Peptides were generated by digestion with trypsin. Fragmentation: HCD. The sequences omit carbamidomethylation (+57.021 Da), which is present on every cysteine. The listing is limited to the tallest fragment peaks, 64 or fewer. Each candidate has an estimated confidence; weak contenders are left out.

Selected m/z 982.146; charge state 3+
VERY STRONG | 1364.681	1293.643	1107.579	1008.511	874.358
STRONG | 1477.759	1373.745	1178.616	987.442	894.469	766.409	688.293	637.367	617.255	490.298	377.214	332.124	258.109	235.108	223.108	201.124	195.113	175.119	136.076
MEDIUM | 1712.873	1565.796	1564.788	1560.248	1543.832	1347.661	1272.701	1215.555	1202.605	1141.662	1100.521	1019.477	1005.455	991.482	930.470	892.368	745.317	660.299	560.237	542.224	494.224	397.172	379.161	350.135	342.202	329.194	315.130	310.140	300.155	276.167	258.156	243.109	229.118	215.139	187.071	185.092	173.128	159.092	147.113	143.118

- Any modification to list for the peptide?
  Yes. Modification(s): acetylation on the N-terminus.

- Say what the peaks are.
  175.12: y1
276.17: y2
377.21: y3
490.30: y4
637.37: y5
766.41: y6
894.47: y7
1008.51: y8
1107.58: y9
1178.62: y10
1293.64: y11
1364.68: y12
1477.76: y13
1564.79: y14
892.37: b9
1005.46: b10
258.16: y2-H2O
991.48: y8-NH3
1347.66: y12-NH3
223.11: b2-H2O
310.14: b3-H2O
397.17: b4-H2O
560.24: b5-H2O
617.26: b6-H2O
688.29: b7-H2O
745.32: b8-H2O
874.36: b9-H2O
987.44: b10-H2O
1100.52: b11-H2O
1215.56: b12-H2O
300.16: a3
173.13: SL-CO internal
185.09: PS internal
187.07: GE internal
201.12: SL internal
215.14: LT internal
229.12: LD internal
235.11: FS internal
243.11: NQ internal
258.11: QE internal
315.13: GAGE internal
332.12: DFS-H2O internal
342.20: LLD internal
350.14: DFS internal
379.16: SYGA internal
136.08: Y immonium
1565.80: y14 isotope

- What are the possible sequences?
  [Acetyl]-TPSSYGAGELLDFSLADAVNQEFLTTR
Probability correct: 0.99
Alternative assignments: none

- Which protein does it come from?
  Desmin (DES, P17661), residues 79 to 105.

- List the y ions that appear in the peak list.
  y1, y2, y3, y4, y5, y6, y7, y8, y9, y10, y11, y12, y13 and y14.

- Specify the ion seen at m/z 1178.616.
  The signal at m/z 1178.616 corresponds to y10, namely the last 10 residues (AVNQEFLTTR), charge 1+.